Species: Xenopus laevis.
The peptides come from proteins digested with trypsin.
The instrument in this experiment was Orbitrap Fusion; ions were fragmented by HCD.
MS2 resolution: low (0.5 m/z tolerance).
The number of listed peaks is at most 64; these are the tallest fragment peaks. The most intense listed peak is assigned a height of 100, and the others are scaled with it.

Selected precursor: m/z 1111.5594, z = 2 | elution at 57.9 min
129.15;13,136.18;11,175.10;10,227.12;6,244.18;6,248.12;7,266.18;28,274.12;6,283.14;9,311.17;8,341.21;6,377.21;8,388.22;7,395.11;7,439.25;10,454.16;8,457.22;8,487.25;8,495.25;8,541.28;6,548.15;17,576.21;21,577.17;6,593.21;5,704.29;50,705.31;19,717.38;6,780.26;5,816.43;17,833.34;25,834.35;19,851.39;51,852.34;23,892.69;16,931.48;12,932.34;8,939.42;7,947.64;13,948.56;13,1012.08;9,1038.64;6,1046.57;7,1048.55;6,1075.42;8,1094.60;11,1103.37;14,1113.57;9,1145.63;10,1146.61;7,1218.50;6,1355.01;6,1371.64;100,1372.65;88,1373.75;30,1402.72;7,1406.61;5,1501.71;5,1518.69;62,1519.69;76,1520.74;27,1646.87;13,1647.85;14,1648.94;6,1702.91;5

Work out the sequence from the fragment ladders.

The neutral mass of the precursor (m/z 1111.5594, 2+) is 2221.104 Da.

Stepping through the y ions from the C-terminus, beginning from water plus a proton (19.018):
y1 175.10: +156.08 = R
y2 274.12: +99.02 = V
y3 388.22: +114.10 = N
y4 487.25: +99.03 = V
y6 717.38: +230.13 = possibly D + D, or E + T, or M + V (order not shown)
y7 816.43: +99.05 = V
y8 931.48: +115.05 = D
y9 1046.57: +115.09 = D
y10 1145.63: +99.06 = V
y12 1371.64: +226.01 = possibly E + P, or L/I + L/I (order not shown)
y13 1518.69: +147.05 = F
y14 1646.87: +128.18 = K/Q
Mass difference, last y ion to MH+: 575.24 = a gap of unknown composition

The b ladder begins at 1.007 (a proton) and is read from the N-terminus:
b2 311.17: +310.16 = possibly F + Y, or M(+15.99) + Y (order not shown)
b3 439.25: +128.08 = K/Q
b4 576.21: +136.96 = H
b5 704.29: +128.08 = K/Q
b6 851.39: +147.10 = F
b7 948.56: +97.17 = P
b? 1406.61: +458.05 = a gap of unknown composition

Given the precursor mass, the b ion at 948.56 and the y ion at 1145.63 break bonds that are 128.93 apart: E

Combined: <310.16>(K/Q)H(K/Q)FPEVDDV<230.13>VNVR. These steps give only the mass of each gap.

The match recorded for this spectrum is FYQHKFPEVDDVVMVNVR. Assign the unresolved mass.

The gap of 310.16 is FY, calculated 310.132.
The gap of 230.13 is VM, calculated 230.109.
Whole peptide: calculated 2221.099 Da, measured 2221.104.

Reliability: 0.99
Fragment matches:
136.18  imm Y
175.10  y1
274.12  y2
283.14  a2
311.17  b2
388.22  y3
439.25  b3
487.25  y4
548.15  a4
576.21  b4
577.17  b4 13C
704.29  b5
705.31  b5 13C
717.38  y6
816.43  y7
833.34  b6-H2O
851.39  b6
852.34  b6 13C
892.69  y15²⁺
931.48  y8
932.34  y8 13C
947.64  y16-H2O²⁺
948.56  b7
1046.57  y9
1145.63  y10
1146.61  y10 13C
1371.64  y12
1372.65  y12 13C
1406.61  b11
1501.71  y13-NH3
1518.69  y13
1646.87  y14
1647.85  y14 13C